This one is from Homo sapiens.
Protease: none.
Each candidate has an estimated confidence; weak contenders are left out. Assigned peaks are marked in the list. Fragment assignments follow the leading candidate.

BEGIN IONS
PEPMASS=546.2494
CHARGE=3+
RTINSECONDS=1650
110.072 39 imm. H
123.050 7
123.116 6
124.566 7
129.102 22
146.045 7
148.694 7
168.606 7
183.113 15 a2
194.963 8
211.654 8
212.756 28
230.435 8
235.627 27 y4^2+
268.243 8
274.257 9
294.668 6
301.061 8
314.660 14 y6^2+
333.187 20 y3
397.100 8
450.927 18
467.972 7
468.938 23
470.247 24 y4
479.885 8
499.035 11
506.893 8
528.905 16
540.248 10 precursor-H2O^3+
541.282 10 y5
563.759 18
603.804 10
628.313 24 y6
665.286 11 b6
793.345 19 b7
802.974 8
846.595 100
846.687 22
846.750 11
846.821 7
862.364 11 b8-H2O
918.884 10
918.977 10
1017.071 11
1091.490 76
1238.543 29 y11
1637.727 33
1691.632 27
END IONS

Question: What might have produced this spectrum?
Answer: (-17.03)-QVSTHEQSESAHGRT - 99%

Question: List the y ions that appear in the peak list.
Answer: y3, y4, y5, y6 and y11.

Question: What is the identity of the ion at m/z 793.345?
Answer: The ion observed at m/z 793.345 is b7. It represents the first 7 residues (QVSTHEQ), charge 1+.

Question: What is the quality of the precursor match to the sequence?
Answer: Taking 546.2485 as the calculated m/z, the error equals +1.6 ppm.